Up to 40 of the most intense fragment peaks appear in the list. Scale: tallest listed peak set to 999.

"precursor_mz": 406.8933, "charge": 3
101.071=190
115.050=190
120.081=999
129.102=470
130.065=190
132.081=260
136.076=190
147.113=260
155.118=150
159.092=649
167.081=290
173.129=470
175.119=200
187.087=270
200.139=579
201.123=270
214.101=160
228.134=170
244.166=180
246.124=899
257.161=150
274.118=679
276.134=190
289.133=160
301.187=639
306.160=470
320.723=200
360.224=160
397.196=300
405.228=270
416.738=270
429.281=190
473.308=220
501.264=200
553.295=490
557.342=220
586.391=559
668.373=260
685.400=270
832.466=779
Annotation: y1 = 147.113; y3 = 301.187; y4 = 429.281; y5 = 557.342; y6 = 685.400; y7 = 832.466; y7²⁺ = 416.738; y9²⁺ = 553.295; b2 = 201.123; y1-H2O = 129.102; y6-NH3 = 668.373; y8-NH3²⁺ = 501.264; a2 = 173.129; int SW-CO = 246.124; int QK = 257.161; int SW = 274.118; int FQ = 276.134; imm Q = 101.071; imm F = 120.081; imm W = 159.092
Sequence: LSWFQQKPGK
Certainty: firm
Modified residues: none
Chemical formula: C58H87N15O14
Calculated monoisotopic mass: 1217.6557 Da
Precursor mass error: +1.9 ppm
Intensity explained: 62%
Backbone bonds with an ion: 8 of 9
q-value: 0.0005
Stretches of unproven order: P8-G9

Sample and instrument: The sample is from Mus musculus. Recorded for this sample: material: brain. Proteins were digested with trypsin. Instrument for these spectra: Q Exactive.